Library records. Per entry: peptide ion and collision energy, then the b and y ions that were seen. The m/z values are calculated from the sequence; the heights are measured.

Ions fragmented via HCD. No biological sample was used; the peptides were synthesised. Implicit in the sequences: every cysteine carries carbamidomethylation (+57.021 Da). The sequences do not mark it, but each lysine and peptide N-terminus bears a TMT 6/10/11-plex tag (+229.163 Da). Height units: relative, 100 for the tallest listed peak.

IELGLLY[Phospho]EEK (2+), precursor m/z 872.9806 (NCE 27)
<pre>
1) 343.254   81.0 [b1]
2) 376.276   99.0 [y1]
3) 472.297   100.0 [b2]
4) 505.318   37.0 [y2]
5) 585.381   72.0 [b3]
6) 634.361   24.0 [y3]
7) 642.402   38.0 [b4]
8) 755.486   47.0 [b5]
9) 868.570   21.0 [b6]
10) 877.391   30.0 [y4]
11) 990.475   35.0 [y5]
12) 1103.559   16.0 [y6]
13) 1111.600   14.0 [b7]
14) 1160.580   57.0 [y7]
15) 1240.643   14.0 [b8]
16) 1273.664   29.0 [y8]
17) 1369.685   24.0 [b9]
18) 1402.707   15.0 [y9]
</pre>

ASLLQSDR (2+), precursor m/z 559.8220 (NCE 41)
<pre>
1) 175.119   100.0 [y1]
2) 290.146   5.0 [y2]
3) 301.207   20.0 [b1]
4) 377.178   6.0 [y3]
5) 388.239   34.0 [b2]
6) 501.323   76.0 [b3]
7) 505.237   7.0 [y4]
8) 614.407   49.0 [b4]
9) 618.321   8.0 [y5]
10) 731.405   6.0 [y6]
11) 742.466   18.0 [b5]
12) 818.437   20.0 [y7]
13) 829.498   5.0 [b6]
14) 944.525   23.0 [b7]
</pre>

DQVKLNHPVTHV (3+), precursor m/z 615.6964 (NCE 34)
<pre>
1) 118.086   8.0 [y1]
2) 255.145   49.0 [y2]
3) 345.197   25.0 [b1]
4) 356.193   20.0 [y3]
5) 465.295   11.0 [b4^2]
6) 473.256   6.0 [b2]
7) 521.837   8.0 [b5^2]
8) 552.314   11.0 [y5]
9) 578.858   55.0 [b6^2]
10) 647.388   100.0 [b7^2]
11) 695.914   9.0 [b8^2]
12) 745.448   24.0 [b9^2]
13) 795.972   6.0 [b10^2]
</pre>

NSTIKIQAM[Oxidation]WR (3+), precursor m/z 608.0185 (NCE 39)
<pre>
1) 175.119   91.3 [y1]
2) 344.213   34.8 [b1]
3) 361.198   28.3 [y2]
4) 431.245   17.4 [b2]
5) 501.821   100.0 [b5^2]
6) 532.293   30.4 [b3]
7) 558.363   65.2 [b6^2]
8) 579.271   2.2 [y4]
9) 622.392   100.0 [b7^2]
10) 645.377   23.9 [b4]
11) 657.911   73.9 [b8^2]
12) 731.429   8.7 [b9^2]
13) 824.468   4.3 [b10^2]
14) 1115.719   2.2 [b6]
</pre>

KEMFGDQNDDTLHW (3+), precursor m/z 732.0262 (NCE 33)
<pre>
1) 205.097   7.0 [y1]
2) 294.218   3.0 [b1^2]
3) 342.156   100.0 [y2]
4) 358.739   15.0 [b2^2]
5) 424.259   13.0 [b3^2]
6) 455.240   5.0 [y3]
7) 497.793   12.0 [b4^2]
8) 526.304   7.0 [b5^2]
9) 556.288   5.0 [y4]
10) 583.818   65.0 [b6^2]
11) 587.428   3.0 [b1]
12) 647.847   16.0 [b7^2]
13) 671.315   3.0 [y5]
14) 704.868   12.0 [b8^2]
15) 716.471   3.0 [b2]
16) 762.382   26.0 [b9^2]
17) 819.895   68.0 [b10^2]
18) 847.511   1.0 [b3]
19) 870.419   56.0 [b11^2]
20) 926.961   26.0 [b12^2]
21) 994.580   2.0 [b4]
22) 1028.443   1.0 [y8]
23) 1166.628   3.0 [b6]
</pre>

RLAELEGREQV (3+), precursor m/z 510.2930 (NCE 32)
<pre>
1) 118.086   13.0 [y1]
2) 193.639   16.0 [b1^2]
3) 246.145   4.0 [y2]
4) 250.181   7.0 [b2^2]
5) 285.700   12.0 [b3^2]
6) 350.221   86.0 [b4^2]
7) 359.180   1.0 [y6^2]
8) 375.187   1.0 [y3]
9) 406.763   20.0 [b5^2]
10) 415.722   3.0 [y7^2]
11) 471.285   100.0 [b6^2]
12) 499.795   18.0 [b7^2]
13) 531.289   2.0 [y4]
14) 577.846   6.0 [b8^2]
15) 588.310   49.0 [y5]
16) 642.367   17.0 [b9^2]
17) 706.396   3.0 [b10^2]
18) 717.353   41.0 [y6]
19) 830.437   30.0 [y7]
20) 959.479   4.0 [y8]
21) 1030.516   4.0 [y9]
22) 1143.600   2.0 [y10]
</pre>

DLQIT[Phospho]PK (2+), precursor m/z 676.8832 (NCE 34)
<pre>
1) 345.197   20.0 [b1]
2) 376.276   14.0 [y1]
3) 458.281   13.0 [b2]
4) 473.328   100.0 [y2]
5) 586.340   25.0 [b3]
6) 699.424   10.0 [b4]
7) 1008.569   1.0 [y6]
</pre>

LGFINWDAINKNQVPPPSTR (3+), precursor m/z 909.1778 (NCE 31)
<pre>
1) 175.119   15.1 [y1]
2) 343.254   21.2 [b1]
3) 400.276   6.1 [b2]
4) 460.251   3.0 [y4]
5) 547.344   12.1 [b3]
6) 557.304   12.1 [y5]
7) 654.357   100.0 [y6]
8) 660.428   9.1 [b4]
9) 676.896   3.0 [y10^2]
10) 733.917   6.1 [y11^2]
11) 753.425   9.1 [y7]
12) 774.471   12.1 [b5]
13) 825.978   39.4 [y13^2]
14) 866.003   9.1 [b11^2]
15) 881.484   18.2 [y8]
16) 883.492   6.1 [y14^2]
17) 923.025   9.1 [b12^2]
18) 960.550   3.0 [b6]
19) 976.531   6.1 [y15^2]
20) 987.054   42.4 [b13^2]
21) 995.527   9.1 [y9]
22) 1033.553   15.1 [y16^2]
23) 1036.588   63.6 [b14^2]
24) 1075.577   24.2 [b7]
25) 1090.095   6.1 [y17^2]
26) 1146.615   12.1 [b8]
27) 1192.140   12.1 [y19^2]
28) 1259.699   12.1 [b9]
29) 1466.828   3.0 [y11]
</pre>

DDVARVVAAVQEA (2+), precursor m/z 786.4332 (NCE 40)
<pre>
1) 345.197   5.9 [b1]
2) 347.156   1.3 [y3]
3) 443.253   2.0 [b6^2]
4) 460.224   15.0 [b2]
5) 492.787   4.6 [b7^2]
6) 507.291   1.3 [y10^2]
7) 528.306   15.0 [b8^2]
8) 559.292   5.2 [b3]
9) 563.825   21.6 [b9^2]
10) 613.359   10.5 [b10^2]
11) 630.330   3.9 [b4]
12) 677.388   13.1 [b11^2]
13) 687.367   24.2 [y7]
14) 741.909   2.6 [b12^2]
15) 786.431   100.0 [b5]
16) 942.537   1.3 [y9]
17) 984.568   1.3 [b7]
18) 1013.574   1.3 [y10]
19) 1055.605   2.0 [b8]
20) 1112.642   6.5 [y11]
21) 1126.642   4.6 [b9]
22) 1225.710   3.3 [b10]
23) 1227.669   4.6 [y12]
</pre>

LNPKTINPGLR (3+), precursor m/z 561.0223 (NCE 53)
<pre>
1) 175.119   100.0 [y1]
2) 288.203   9.0 [y2]
3) 343.254   68.0 [b1]
4) 345.224   4.0 [y3]
5) 442.277   48.0 [y4]
6) 456.308   32.0 [b4^2]
7) 457.297   93.0 [b2]
8) 506.831   19.0 [b5^2]
9) 554.350   4.0 [b3]
10) 556.320   9.0 [y5]
11) 563.373   4.0 [b6^2]
12) 612.885   4.0 [y9^2]
13) 620.395   6.0 [b7^2]
14) 669.404   9.0 [y6]
15) 770.452   8.0 [y7]
</pre>

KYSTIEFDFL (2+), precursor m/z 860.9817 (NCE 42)
<pre>
1) 132.102   6.7 [y1]
2) 279.170   25.0 [y2]
3) 526.331   73.3 [b5^2]
4) 587.428   53.3 [b1]
5) 590.853   100.0 [b6^2]
6) 664.387   13.3 [b7^2]
7) 721.900   61.7 [b8^2]
8) 750.491   15.0 [b2]
9) 837.523   16.7 [b3]
10) 938.571   31.7 [b4]
11) 1051.655   11.7 [b5]
12) 1180.698   11.7 [b6]
13) 1442.793   3.3 [b8]
</pre>

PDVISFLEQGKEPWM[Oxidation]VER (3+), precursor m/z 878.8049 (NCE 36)
<pre>
1) 175.119   60.9 [y1]
2) 304.162   8.7 [y2]
3) 403.230   8.7 [y3]
4) 442.250   100.0 [b2]
5) 541.318   34.8 [b3]
6) 654.402   30.4 [b4]
7) 741.434   26.1 [b5]
8) 752.893   4.3 [y10^2]
9) 833.397   17.4 [y6]
10) 836.987   30.4 [b11^2]
11) 888.503   30.4 [b6]
12) 901.509   65.2 [b12^2]
13) 950.035   4.3 [b13^2]
14) 1001.587   21.7 [b7]
15) 1043.075   13.0 [b14^2]
16) 1097.082   8.7 [y16^2]
17) 1130.630   26.1 [b8]
18) 1230.648   13.0 [b17^2]
19) 1258.688   8.7 [b9]
</pre>

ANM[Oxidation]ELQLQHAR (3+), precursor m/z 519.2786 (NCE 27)
<pre>
1) 175.119   18.5 [y1]
2) 192.111   14.8 [y3^2]
3) 246.156   25.9 [y2]
4) 256.140   3.7 [y4^2]
5) 301.207   3.7 [b1]
6) 312.682   18.5 [y5^2]
7) 376.712   14.8 [y6^2]
8) 383.215   48.1 [y3]
9) 415.250   29.6 [b2]
10) 433.254   22.2 [y7^2]
11) 511.274   81.5 [y4]
12) 562.286   29.6 [b3]
13) 624.358   88.9 [y5]
14) 655.840   7.4 [b9^2]
15) 691.328   100.0 [b4]
16) 752.416   74.1 [y6]
17) 804.412   25.9 [b5]
18) 865.500   11.1 [y7]
19) 932.471   14.8 [b6]
</pre>